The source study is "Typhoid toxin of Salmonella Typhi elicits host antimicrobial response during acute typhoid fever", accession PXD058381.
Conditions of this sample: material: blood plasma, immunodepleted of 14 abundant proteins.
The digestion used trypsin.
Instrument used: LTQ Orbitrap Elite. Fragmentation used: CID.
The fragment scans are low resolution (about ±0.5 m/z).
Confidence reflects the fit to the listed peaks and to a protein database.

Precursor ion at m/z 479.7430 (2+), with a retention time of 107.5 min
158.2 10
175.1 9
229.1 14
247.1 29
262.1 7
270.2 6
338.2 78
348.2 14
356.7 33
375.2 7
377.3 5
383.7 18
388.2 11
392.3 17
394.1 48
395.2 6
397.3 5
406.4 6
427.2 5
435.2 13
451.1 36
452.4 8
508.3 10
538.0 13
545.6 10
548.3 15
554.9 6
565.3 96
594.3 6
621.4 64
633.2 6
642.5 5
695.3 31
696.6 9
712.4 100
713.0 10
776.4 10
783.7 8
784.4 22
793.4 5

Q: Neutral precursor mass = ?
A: Multiplying (m/z − 1.00728) by 2 gives a neutral mass of 957.471 Da.

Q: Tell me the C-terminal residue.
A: That is arginine (R).

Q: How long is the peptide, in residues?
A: A total of 7 residues.

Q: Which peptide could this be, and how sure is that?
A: [Formyl]-FAFNLYR
Probability: 90%

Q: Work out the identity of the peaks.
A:
  175.1 y1
  229.1 b2-H2O
  247.1 b2
  338.2 y2
  356.7 y5^2
  392.3 y6^2
  394.1 b3
  395.2 b3+i
  451.1 y3
  508.3 b4
  548.3 y4-NH3
  565.3 y4
  621.4 b5
  695.3 y5-NH3
  712.4 y5
  784.4 b6